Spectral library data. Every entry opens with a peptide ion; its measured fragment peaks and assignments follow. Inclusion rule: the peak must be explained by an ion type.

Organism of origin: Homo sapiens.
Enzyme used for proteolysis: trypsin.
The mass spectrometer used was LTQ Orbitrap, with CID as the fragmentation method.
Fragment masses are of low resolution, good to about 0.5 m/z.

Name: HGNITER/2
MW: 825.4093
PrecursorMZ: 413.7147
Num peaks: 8
175.14 61 y1
195.07 39 b2
309.33 42 b3
518.29 25 y4
632.46 58 y5
633.63 17 y5 iso1
689.36 100 y6
690.46 16 y6 iso1
Estimated confidence: highly likely

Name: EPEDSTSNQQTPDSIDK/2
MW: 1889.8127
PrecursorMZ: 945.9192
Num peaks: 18
453.28 8 b4-H2O
540.10 30 b5-H2O
641.25 12 b6-H2O
656.56 8 y6-H2O
667.63 6 y12++
674.46 100 y6
775.35 27 y7
832.92 2 y15++
860.36 3 b8
881.68 6 y16++
886.59 4 y8-NH3
1014.52 8 y9-NH3
1145.53 3 y10
1200.55 4 b11-NH3
1333.52 22 y12
1420.85 24 y13
1429.79 14 b13
1726.62 28 b16-H2O
Estimated confidence: almost certain

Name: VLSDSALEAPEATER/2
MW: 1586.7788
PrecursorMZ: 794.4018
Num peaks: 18
476.33 4 y4
573.37 10 b6
684.25 15 y6-H2O
685.42 4 y6-H2O iso1
686.34 29 b7
688.38 6 y13++
702.32 93 y6
773.54 100 y7
774.45 13 y7 iso1
868.48 15 b9-H2O
886.36 61 b9
887.31 9 b9 iso1
902.38 53 y8
1015.51 17 y9
1086.64 6 y10
1284.54 11 b13
1375.63 17 y13
1395.65 6 b14-H2O
Estimated confidence: almost certain